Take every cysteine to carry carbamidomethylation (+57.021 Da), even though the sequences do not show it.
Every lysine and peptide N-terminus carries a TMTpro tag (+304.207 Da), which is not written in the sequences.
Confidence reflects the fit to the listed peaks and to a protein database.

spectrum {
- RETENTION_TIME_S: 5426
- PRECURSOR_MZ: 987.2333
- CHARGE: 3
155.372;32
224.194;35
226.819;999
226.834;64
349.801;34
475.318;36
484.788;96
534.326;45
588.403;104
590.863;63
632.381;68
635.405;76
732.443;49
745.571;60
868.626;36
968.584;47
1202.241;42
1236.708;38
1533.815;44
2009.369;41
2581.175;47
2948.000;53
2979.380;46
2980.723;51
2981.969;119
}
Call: VALPPDAVLTVTLSDASLADAPSK [weak, 60%]
Observed mass: 2958.678 Da
Peak labels: 588.403 [b(3)]; 635.405 [y(3)]; 968.584 [b(7)]; 475.318 [b(2)]

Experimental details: Peptides were generated by digestion with trypsin. MS used: Orbitrap Fusion Lumos.